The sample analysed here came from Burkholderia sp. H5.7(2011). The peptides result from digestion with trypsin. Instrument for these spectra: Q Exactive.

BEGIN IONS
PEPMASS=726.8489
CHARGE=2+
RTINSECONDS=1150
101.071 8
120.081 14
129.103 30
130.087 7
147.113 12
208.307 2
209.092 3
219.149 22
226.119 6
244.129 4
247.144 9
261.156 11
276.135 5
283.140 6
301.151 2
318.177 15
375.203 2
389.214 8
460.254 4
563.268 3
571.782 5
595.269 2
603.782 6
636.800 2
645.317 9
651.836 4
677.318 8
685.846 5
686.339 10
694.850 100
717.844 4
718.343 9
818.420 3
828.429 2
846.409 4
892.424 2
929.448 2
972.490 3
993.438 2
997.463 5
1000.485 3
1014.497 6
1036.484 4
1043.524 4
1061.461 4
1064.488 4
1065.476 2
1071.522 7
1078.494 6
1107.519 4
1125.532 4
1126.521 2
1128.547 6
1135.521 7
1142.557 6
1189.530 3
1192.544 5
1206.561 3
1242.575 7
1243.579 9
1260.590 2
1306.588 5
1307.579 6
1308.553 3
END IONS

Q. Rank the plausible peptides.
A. {"VFQGEREM[+15.9949]AAGNK": 0.99}

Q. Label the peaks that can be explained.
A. {"y1": 147.11, "y2": 261.16, "y3": 318.18, "y4": 389.21, "y5": 460.25, "y8": 892.42, "y10": 1078.49, "y11": 1206.56, "y11++": 603.78, "y12++": 677.32, "b2": 247.14, "b3": 375.20, "b7": 846.41, "b8": 993.44, "b9": 1064.49, "b10": 1135.52, "b11": 1192.54, "b12": 1306.59, "y1-H2O": 129.10, "y1-NH3": 130.09, "y2-NH3": 244.13, "y3-NH3": 301.15, "y8-CH4SO": 828.43, "y10-CH4SO": 1014.50, "y10-NH3": 1061.46, "y11-CH4SO": 1142.56, "y11-NH3": 1189.53, "y11-CH4SO++": 571.78, "y11-NH3++": 595.27, "y12-CH4SO++": 645.32, "b8-CH4SO": 929.45, "b9-CH4SO": 1000.49, "b10-CH4SO": 1071.52, "b11-CH4SO": 1128.55, "a2": 219.15, "a7": 818.42, "a9": 1036.48, "a10": 1107.52, "precursor-CH4SO++": 694.85, "precursor-H2O++": 717.84, "precursor-NH3++": 718.34, "imm. Q": 101.07, "imm. F": 120.08}